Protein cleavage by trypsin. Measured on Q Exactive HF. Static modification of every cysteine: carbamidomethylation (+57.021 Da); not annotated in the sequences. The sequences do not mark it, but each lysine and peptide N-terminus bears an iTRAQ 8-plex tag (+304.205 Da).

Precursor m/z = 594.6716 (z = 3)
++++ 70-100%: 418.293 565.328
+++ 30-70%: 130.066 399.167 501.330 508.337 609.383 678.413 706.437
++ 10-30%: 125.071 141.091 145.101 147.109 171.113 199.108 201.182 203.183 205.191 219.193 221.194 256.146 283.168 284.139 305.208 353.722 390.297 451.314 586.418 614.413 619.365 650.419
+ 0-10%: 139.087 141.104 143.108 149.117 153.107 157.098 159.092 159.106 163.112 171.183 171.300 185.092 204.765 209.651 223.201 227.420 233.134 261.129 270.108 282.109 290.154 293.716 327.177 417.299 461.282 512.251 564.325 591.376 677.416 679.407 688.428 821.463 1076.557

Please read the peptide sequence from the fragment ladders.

The 3+ precursor ion, m/z 594.6716, has neutral mass 1780.993 Da.

Reading from the C-terminal end, the y series starts at water plus a proton (19.018):
y1 451.314: +432.296 = K(+304.21)
y2 508.337: +57.023 = G
y3 609.383: +101.046 = T
y4 706.437: +97.054 = P
y5 821.463: +115.026 = D
What is left from the last y ion to MH+: 960.54 = a gap (residues unknown)

b series, read from the N-terminus, starting from a proton (1.007):
b1 418.293: +417.286 = L/I with the terminal +304.21
b2 565.328: +147.035 = M(+15.99)
b3 678.413: +113.085 = L/I
b 1076.557: +398.144 = a gap (residues unknown)

b 678.413 plus y 821.463 differs from the neutral mass plus two protons by 283.13 = a gap (could be P + W, in either order)

The steps fix LM(+15.99)L(283.13 Da)DPTGK, where a mass stands for residues that they leave open. I and L are not distinguished.

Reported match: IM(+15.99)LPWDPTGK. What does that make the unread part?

PW accounts for the 283.13 gap (calc. 283.132).
Total: 1781.001 Da calculated, 1780.993 Da from the precursor.

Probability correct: 99%
Matched peaks: 451.314: y1; 508.337: y2; 609.383: y3; 706.437: y4; 353.722: y4²⁺; 821.463: y5; 418.293: b1; 565.328: b2; 678.413: b3; 1076.557: b6; 591.376: y3-H2O; 688.428: y4-H2O; 501.330: b2-CH4SO; 614.413: b3-CH4SO; 390.297: a1; 650.419: a3; 171.113: PT-CO internal; 199.108: PT internal; 284.139: PW internal; 159.092: W immonium; 305.208: intact tag